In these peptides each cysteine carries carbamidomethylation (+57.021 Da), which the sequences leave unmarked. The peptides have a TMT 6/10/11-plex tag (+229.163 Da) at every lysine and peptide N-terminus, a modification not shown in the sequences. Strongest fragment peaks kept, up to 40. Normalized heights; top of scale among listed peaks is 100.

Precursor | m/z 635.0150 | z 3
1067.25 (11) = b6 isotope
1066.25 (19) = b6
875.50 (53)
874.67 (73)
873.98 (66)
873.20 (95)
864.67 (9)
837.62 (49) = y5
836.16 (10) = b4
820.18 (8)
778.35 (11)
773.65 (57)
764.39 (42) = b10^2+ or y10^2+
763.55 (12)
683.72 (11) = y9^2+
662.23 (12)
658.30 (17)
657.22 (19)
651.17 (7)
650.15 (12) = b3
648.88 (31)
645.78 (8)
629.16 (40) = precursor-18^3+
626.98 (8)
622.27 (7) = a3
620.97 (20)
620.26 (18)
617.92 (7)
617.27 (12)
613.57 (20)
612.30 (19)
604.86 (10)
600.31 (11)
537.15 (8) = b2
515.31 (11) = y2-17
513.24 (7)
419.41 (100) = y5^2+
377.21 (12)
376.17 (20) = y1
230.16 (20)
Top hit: FCIWTESAFRK
Conf.: 99%
Mass error: +0.2 ppm; Matched intensity: 35%; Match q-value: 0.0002; Protein: Large ribosomal subunit protein uL4 (Rpl4, Q9D8E6); Location: 249-259; Neutral mass: 1902.023 Da; Residues whose order the peaks leave open: F1-C2, T5-E6, S7-R10

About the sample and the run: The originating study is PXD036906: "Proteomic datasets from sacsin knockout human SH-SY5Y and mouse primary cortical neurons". Source species: Mus musculus. Proteins were subjected to digestion with trypsin. MS2 fragmentation method: CID. Fragment masses are of low resolution, good to about 0.5 m/z.